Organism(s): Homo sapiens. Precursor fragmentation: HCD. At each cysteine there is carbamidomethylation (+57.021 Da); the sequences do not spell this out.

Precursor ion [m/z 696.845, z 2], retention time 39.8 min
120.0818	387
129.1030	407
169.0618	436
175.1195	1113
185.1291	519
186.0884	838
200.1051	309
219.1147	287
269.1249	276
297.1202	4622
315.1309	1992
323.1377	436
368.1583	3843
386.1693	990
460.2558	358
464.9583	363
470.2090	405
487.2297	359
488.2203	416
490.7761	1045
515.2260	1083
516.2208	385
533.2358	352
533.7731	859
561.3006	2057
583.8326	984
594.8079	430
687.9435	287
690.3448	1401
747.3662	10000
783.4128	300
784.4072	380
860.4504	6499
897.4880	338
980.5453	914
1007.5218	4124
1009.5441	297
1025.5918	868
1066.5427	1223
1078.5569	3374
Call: EGQAFLGETGLDR
ID confidence: 99%
PTMs: none
Molecular formula: C59H93N17O22
Monoisotopic mass: 1391.6681 Da
Bond coverage: 8 of 12
Observed mass: 1391.675 Da
Stretches of unproven order: E1-Q3, G10-D12
Labelled peaks:
120.0818	immonium F
169.0618	b2-H2O
175.1195	y1
186.0884	int. GQ
200.1051	int. QA
219.1147	int. AF
297.1202	b3-H2O
315.1309	b3
368.1583	b4-H2O
386.1693	b4
460.2558	y4
515.2260	b5-H2O
533.2358	b5
561.3006	y5
594.8079	y11-H2O 2+
690.3448	y6
747.3662	y7
860.4504	y8
1007.5218	y9
1078.5569	y10